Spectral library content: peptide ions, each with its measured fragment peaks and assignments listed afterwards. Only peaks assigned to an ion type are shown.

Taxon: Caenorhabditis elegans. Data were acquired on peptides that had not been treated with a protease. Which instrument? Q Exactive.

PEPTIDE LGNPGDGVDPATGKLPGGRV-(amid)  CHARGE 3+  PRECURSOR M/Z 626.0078
171.114 ... 6% b(2)
242.655 ... 3% y(5)^2
270.109 ... 3% internal PGD
285.157 ... 10% b(3)
484.301 ... 30% y(5)
541.226 ... 14% internal PGDGVD
597.383 ... 8% y(6)
782.505 ... 4% y(8)
883.554 ... 3% y(9)
1051.637 ... 50% y(11)
1166.676 ... 13% y(12)
1322.759 ... 12% y(14)
1437.782 ... 9% y(15)
1494.806 ... 22% y(16)
1573.844 ... 3% y(17)-H2O
1591.862 ... 100% y(17)
Estimated confidence: 0.99

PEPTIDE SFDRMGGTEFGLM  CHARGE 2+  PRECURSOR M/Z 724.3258
102.055 ... 4% E immonium
104.053 ... 6% M immonium
120.081 ... 29% F immonium
143.118 ... 7% internal GL-CO
150.059 ... 20% y(1)
171.113 ... 7% internal GL
205.097 ... 3% internal FG
207.113 ... 4% a(2)
245.132 ... 3% y(2)-H2O
263.143 ... 10% y(2)
491.209 ... 3% b(9)^2
751.326 ... 3% b(7)
852.366 ... 7% b(8)
953.420 ... 6% a(9)
963.398 ... 4% b(9)-H2O
981.411 ... 42% b(9)
1100.488 ... 5% a(10)
1128.476 ... 16% b(10)
1157.507 ... 14% a(11)
1185.503 ... 100% b(11)
1270.587 ... 13% a(12)
1298.580 ... 8% b(12)
Estimated confidence: 0.99

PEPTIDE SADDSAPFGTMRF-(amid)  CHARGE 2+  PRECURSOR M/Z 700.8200
131.082 ... 9% a(2)
159.077 ... 10% b(2)
231.061 ... 2% internal DD
256.093 ... 2% b(3)-H2O
274.104 ... 6% b(3)
300.083 ... 3% internal DDS-H2O
302.099 ... 1% internal ADD
318.094 ... 3% internal DDS
371.121 ... 5% b(4)-H2O
389.132 ... 5% b(4)
452.246 ... 2% y(3)
458.153 ... 4% b(5)-H2O
476.164 ... 3% b(5)
529.190 ... 3% b(6)-H2O
547.200 ... 1% b(6)
553.290 ... 1% y(4)
610.316 ... 9% y(5)
757.385 ... 7% y(6)
837.409 ... 3% y(7)-NH3
854.436 ... 100% y(7)
925.475 ... 14% y(8)
1012.505 ... 11% y(9)
1127.526 ... 7% y(10)
1242.561 ... 9% y(11)
Estimated confidence: 0.99